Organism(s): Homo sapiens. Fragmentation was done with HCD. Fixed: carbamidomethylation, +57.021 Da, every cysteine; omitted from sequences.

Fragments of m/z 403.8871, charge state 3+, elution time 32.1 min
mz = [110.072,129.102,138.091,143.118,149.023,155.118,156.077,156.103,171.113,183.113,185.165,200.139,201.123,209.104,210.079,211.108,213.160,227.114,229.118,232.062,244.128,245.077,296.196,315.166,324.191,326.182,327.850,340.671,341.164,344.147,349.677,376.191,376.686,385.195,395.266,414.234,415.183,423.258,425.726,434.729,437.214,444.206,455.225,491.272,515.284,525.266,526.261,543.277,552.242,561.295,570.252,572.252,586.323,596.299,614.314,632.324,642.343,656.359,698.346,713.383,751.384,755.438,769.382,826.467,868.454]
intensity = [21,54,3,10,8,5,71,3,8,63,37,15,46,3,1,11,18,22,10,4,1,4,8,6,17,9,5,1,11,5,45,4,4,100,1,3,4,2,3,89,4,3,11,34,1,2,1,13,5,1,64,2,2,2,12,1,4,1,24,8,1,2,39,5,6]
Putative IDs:
* EVIVAKDEVAH | firm
Mods: none | Monoisotopic mass: 1208.6401 Da | Bonds covered: 9 of 10 | Precursor neutral mass: 1208.639 Da
Labelled peaks:
385.195	y(7)²⁺
434.729	y(8)²⁺
156.077	y(1)
570.252	y(5)
201.123	a(2)
349.677	y(6)²⁺
769.382	y(7)
185.165	internal VI-CO
491.272	y(9)²⁺
698.346	y(6)
227.114	y(2)
110.072	imm H
213.160	internal VI
324.191	b(3)-H2O
200.139	internal AK
341.164	y(6)-NH3²⁺
211.108	b(2)-H2O
455.225	y(4)
229.118	b(2)
143.118	internal VA-CO
326.182	y(3)
171.113	internal VA
868.454	y(8)
315.166	internal AKD
327.850	y(9)³⁺
344.147	internal DEV
552.242	y(5)-H2O
376.686	y(7)-NH3²⁺
415.183	internal DEVA
437.214	y(4)-H2O
376.191	y(7)-H2O²⁺
245.077	internal DE
414.234	internal VAKD
209.104	y(2)-H2O
425.726	y(8)-H2O²⁺
444.206	internal AKDE
423.258	b(4)-H2O
340.671	y(6)-H2O²⁺
244.128	internal KD